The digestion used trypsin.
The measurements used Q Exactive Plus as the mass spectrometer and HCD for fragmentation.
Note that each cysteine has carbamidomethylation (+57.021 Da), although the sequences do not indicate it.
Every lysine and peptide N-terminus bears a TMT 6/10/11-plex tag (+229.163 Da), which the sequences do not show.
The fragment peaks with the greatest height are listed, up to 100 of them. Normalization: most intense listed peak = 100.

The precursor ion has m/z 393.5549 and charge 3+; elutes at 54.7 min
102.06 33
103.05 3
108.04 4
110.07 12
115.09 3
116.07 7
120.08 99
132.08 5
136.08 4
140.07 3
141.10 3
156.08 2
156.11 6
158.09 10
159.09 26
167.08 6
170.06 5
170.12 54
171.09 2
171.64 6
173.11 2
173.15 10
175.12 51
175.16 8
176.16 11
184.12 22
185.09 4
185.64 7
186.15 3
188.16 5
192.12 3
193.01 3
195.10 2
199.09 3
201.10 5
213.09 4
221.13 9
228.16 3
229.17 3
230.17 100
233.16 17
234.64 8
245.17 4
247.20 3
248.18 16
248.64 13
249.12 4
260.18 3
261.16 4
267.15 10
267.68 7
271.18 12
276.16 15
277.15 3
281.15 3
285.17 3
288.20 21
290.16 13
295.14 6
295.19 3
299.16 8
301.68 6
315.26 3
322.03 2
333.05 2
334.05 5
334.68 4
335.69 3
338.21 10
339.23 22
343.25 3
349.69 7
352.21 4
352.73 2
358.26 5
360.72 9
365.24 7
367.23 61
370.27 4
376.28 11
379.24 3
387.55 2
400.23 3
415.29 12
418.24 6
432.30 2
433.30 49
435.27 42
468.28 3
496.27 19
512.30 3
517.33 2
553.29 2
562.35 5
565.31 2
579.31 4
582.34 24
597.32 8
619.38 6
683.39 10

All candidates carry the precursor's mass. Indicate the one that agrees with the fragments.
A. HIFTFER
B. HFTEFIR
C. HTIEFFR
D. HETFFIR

D fits best. Totals of matched b and y ions: 3 for A, 5 for B, 5 for C and 11 for D.

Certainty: very strong
Peak annotations: {"y1": 175.12, "y2": 288.20, "y3": 435.27, "y4": 582.34, "y5": 683.39, "b1": 367.23, "b1++": 184.12, "b2": 496.27, "b2++": 248.64, "b3": 597.32, "b3++": 299.16, "y1-NH3": 158.09, "y2-NH3": 271.18, "y3-NH3": 418.24, "y4-NH3": 565.31, "b3-H2O": 579.31, "b3-H2O++": 290.16, "a1": 339.23, "a2": 468.28, "p-H2O+++": 387.55, "TF-CO internal": 221.13, "FI-CO internal": 233.16, "TF internal": 249.12, "FI internal": 261.16, "FF-CO internal": 267.15, "FF internal": 295.14, "Imm-E": 102.06, "Imm-H": 110.07, "Imm-F": 120.08, "intact tag": 230.17}